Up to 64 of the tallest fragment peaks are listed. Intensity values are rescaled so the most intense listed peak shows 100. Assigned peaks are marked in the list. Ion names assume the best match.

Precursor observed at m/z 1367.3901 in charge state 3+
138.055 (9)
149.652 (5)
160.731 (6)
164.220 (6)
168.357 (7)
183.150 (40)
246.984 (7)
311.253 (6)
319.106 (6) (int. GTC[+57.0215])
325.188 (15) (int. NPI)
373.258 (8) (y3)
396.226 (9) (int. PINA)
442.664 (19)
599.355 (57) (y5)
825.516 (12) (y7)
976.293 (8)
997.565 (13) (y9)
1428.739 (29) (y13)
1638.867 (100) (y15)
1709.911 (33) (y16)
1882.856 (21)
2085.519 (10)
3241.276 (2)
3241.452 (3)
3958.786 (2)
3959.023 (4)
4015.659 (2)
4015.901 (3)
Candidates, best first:
1) GMPLIDRPLTISGGAC[+57.0215]ENPINAIAPIGTC[+57.0215]IGDLIPEVVR - uncertain, 60%
2) something unlisted - uncertain, 40%
Measured neutral mass: 4099.148 Da

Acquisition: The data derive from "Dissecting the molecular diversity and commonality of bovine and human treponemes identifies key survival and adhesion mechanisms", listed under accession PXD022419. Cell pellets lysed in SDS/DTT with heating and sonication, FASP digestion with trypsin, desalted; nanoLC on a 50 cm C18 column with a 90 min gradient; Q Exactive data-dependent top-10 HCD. Sample details: organism: Treponema sp. T19; material: cell pellet. Peptides were generated by digestion with trypsin. Source instrument: Q Exactive.